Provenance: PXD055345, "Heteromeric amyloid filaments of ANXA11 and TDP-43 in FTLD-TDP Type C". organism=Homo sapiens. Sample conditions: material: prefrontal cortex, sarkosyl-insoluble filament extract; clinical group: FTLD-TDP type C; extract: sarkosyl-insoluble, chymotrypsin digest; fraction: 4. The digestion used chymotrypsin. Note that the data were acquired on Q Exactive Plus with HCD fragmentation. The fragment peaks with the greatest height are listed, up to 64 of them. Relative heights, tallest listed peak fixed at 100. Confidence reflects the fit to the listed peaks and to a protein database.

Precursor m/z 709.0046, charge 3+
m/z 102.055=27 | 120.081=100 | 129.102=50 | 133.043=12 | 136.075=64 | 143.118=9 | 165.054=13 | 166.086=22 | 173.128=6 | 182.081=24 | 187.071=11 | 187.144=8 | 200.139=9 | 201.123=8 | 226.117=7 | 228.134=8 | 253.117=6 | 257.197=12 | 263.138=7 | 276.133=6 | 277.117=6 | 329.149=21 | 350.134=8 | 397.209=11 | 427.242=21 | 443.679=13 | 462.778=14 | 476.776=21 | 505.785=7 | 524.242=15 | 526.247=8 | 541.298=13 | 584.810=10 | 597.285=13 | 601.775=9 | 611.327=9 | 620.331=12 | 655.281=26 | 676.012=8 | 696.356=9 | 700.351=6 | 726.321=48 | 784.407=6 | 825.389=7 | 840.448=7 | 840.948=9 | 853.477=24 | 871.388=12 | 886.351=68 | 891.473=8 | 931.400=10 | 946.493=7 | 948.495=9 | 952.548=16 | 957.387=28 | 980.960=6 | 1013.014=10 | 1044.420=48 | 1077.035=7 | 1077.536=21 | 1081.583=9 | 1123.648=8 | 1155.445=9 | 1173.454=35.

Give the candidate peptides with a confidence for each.
KKPGLEEAVESAC(cam)AMRDSF (99%)

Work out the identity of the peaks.
immonium F	120.081
y(7)	886.351
b(2)^2	129.102
y(9)	1044.420
y(6)	726.321
y(10)	1173.454
y(8)	957.387
immonium E	102.055
y(5)	655.281
b(8)	853.477
y(1)	166.086
b(8)^2	427.242
b(9)^2	476.776
b(9)	952.548
y(4)	524.242
b(10)^2	541.298
int(PGLEEA)	597.285
y(7)^2	443.679
b(2)	257.197
b(12)^2	620.331
immonium C(cam)	133.043
int(PGLE)	397.209
b(11)^2	584.810
b(10)	1081.583
y(10)-H2O	1155.445
b(12)-H2O^2	611.327
y(3)-H2O	350.134
int(PGLEE)	526.247
b(13)^2	700.351
y(2)	253.117

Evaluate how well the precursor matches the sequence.
Referenced to the computed m/z of 709.0066, the error is -2.8 ppm.